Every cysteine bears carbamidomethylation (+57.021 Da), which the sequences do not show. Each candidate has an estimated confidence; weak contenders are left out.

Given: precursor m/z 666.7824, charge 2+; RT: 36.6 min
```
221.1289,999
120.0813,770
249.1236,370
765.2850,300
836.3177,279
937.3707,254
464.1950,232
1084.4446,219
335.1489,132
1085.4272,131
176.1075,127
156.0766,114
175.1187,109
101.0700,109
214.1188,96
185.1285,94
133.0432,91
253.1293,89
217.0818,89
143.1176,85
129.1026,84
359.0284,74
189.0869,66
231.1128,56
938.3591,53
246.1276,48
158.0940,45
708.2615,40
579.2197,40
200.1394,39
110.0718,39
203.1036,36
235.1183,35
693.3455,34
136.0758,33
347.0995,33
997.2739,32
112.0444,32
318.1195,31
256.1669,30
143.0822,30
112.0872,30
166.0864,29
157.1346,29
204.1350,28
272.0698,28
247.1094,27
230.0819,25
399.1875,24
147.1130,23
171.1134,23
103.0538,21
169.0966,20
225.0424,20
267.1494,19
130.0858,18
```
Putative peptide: TFFTAGEDECR [99%]
Modifications: only the fixed ones | Explained intensity: 67% | Bonds covered: 9 of 10
Peak labels:
175.12,y1
335.15,y2
464.20,y3
579.22,y4
708.26,y5
765.29,y6
836.32,y7
937.37,y8
1084.44,y9
249.12,b2
158.09,y1-NH3
318.12,y2-NH3
231.11,b2-H2O
221.13,a2
112.09,imm R-NH3
120.08,imm F
133.04,imm C(cam)

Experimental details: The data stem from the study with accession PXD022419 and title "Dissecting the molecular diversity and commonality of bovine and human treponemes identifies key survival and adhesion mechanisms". Recorded for this sample: organism: Treponema pedis; material: cell pellet. Peptides were produced with trypsin as the protease. Instrument of acquisition: Q Exactive.